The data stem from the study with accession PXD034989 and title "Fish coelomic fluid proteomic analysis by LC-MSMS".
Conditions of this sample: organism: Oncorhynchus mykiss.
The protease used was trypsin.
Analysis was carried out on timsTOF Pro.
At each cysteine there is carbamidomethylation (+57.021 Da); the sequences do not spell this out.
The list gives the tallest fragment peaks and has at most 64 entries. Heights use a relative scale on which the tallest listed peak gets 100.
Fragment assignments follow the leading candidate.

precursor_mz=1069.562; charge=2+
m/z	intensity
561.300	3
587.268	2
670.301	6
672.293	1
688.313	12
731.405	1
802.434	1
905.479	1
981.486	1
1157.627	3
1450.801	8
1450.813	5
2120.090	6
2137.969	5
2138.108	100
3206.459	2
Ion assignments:
ion	m/z
y5	561.300
y7 +AV	731.405
y8 +A	802.434
y12	1157.627
y15 +PPV	1450.801
b5	587.268
b6 +T	688.313
b9 +PPV	981.486
b6-H2O	670.301
prec	2138.108
Call: TEVEQTPPVGAQVAAVQQGTK
Confidence in the match: 0.90
Other candidates: none found
Modified residues: none; Molecular formula: C91H152N26O33; Explained intensity: 88%; Protein match: C-type MBL-2 protein (mbl, Q4LAN6); Protein positions: 33-53; Precursor neutral mass: 2137.109 Da